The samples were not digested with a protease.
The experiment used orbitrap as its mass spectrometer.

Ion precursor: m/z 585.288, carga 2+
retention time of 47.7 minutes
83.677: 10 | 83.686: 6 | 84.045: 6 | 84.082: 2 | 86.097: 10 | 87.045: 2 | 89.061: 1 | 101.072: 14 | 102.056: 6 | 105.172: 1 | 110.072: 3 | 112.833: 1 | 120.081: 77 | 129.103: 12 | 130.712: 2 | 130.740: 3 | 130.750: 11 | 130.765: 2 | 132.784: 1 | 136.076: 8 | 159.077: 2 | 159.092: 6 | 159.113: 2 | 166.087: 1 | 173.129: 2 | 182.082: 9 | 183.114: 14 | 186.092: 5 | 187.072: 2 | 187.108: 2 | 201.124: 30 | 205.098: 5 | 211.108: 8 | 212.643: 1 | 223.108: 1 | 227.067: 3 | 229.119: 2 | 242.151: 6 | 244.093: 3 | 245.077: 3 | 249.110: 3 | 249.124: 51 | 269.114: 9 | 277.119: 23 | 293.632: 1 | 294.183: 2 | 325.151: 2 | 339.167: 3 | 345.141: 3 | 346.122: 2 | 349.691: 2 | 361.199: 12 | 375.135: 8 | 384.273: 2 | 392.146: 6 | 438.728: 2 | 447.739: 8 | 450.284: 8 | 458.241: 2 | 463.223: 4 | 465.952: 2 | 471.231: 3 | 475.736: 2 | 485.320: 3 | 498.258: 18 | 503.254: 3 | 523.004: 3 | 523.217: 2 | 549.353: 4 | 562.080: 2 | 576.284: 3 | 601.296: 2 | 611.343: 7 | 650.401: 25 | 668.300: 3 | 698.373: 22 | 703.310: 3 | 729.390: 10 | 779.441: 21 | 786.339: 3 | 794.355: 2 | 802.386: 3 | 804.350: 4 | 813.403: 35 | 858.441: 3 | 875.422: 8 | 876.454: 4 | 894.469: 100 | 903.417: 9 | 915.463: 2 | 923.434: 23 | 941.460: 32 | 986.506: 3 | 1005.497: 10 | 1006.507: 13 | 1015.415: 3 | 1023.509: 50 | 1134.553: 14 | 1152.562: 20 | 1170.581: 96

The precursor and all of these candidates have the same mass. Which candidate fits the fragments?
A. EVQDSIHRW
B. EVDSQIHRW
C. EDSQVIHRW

Option A, EVQDSIHRW.

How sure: near certain
Labelled peaks: 1023.509 y8-NH3; 813.403 y6; 941.460 y7; 201.124 a2; 698.373 y5; 498.258 y3; 101.072 imm(Q); 361.199 y2; 86.097 imm(L/I); 211.108 b2-H2O; 611.343 y4; 84.045 imm(E-H2O); 102.056 a1; 159.092 imm(W); 205.098 y1; 576.284 p-H2O(2+); 110.072 imm(H); 471.231 y7(2+); 339.167 b3-H2O; 229.119 b2; 349.691 y5(2+)
Likely co-fragmented peptide: FEDETVRKF (2+), giving 166.087 y1; 277.119 b2; 294.183 y2; 392.146 b3; 450.284 y3; 549.353 y4; 650.401 y5; 779.441 y6; 894.469 y7; 1005.497 b8